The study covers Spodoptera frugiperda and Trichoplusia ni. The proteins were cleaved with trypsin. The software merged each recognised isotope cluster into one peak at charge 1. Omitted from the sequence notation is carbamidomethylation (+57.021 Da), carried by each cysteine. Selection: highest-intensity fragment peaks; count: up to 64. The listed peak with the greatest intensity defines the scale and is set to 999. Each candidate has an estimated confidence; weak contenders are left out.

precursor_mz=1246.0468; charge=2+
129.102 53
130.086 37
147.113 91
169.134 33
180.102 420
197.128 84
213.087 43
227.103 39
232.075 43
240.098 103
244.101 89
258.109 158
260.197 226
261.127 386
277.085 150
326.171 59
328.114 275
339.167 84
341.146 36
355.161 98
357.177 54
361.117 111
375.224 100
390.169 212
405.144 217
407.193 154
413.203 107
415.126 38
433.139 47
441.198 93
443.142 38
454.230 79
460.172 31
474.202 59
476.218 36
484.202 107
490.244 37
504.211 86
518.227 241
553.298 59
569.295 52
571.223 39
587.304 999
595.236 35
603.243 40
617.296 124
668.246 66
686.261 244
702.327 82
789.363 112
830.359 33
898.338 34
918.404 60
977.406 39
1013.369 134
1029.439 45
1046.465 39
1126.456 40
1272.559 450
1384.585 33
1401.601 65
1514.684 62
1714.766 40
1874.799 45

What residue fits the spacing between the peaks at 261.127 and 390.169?
A gap of 129.042 fits glutamate (E), residue mass 129.043.

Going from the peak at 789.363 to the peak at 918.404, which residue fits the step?
gap=129.041; residue=glutamate (E); residue mass=129.043

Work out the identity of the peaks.
| m/z | ion |
|---|---|
| 129.102 | y(1)-H2O |
| 130.086 | y(1)-NH3 |
| 147.113 | y(1) |
| 197.128 | b(2)-CH4SO |
| 213.087 | internal-DP |
| 227.103 | internal-EP |
| 232.075 | internal-CA |
| 240.098 | internal-EQ-H2O |
| 258.109 | internal-EQ |
| 260.197 | y(2) |
| 261.127 | b(2) |
| 277.085 | internal-M(ox)E |
| 326.171 | b(3)-CH4SO |
| 328.114 | internal-DPD |
| 339.167 | internal-EQV-H2O |
| 355.161 | internal-PEQ |
| 357.177 | internal-EQV |
| 361.117 | internal-CAE |
| 375.224 | y(3) |
| 390.169 | b(3) |
| 405.144 | internal-M(ox)EQ |
| 441.198 | internal-PDDI |
| 443.142 | internal-DPDD |
| 454.230 | b(4)-CH4SO |
| 474.202 | internal-CAEL |
| 484.202 | internal-EPEQ |
| 504.211 | internal-M(ox)EQV |
| 518.227 | b(4) |
| 553.298 | b(5)-CH4SO |
| 569.295 | y(5)-H2O |
| 587.304 | y(5) |
| 617.296 | b(5) |
| 686.261 | internal-PEQESD |
| 702.327 | y(6) |
| 789.363 | y(7) |
| 830.359 | b(7)-H2O |
| 918.404 | y(8) |
| 977.406 | b(8) |
| 1029.439 | y(9)-NH3 |
| 1046.465 | y(9) |
| 1272.559 | y(11) |
| 1384.585 | y(12)-NH3 |
| 1401.601 | y(12) |
| 1514.684 | y(13) |
| 1714.766 | y(15) |
| 1874.799 | y(16) |

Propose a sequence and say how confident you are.
LM(ox)EQVCAELEPEQESDPDDIK
Confidence: 0.99
Other possibilities: none found

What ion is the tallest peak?
m/z 587.304 is due to y(5), that is, the last 5 residues (PDDIK), charge 1+.

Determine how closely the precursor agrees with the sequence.
Theoretical m/z = 1246.0462, thus error = +0.5 ppm.

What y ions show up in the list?
y1, y2, y3, y5, y6, y7, y8, y9, y11, y12, y13, y15 and y16.

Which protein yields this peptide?
Peroxin-19 (LOC118280299, A0A9R0E4B9, Spodoptera frugiperda), residues 225 to 245 (other genes whose proteins hold it: 1).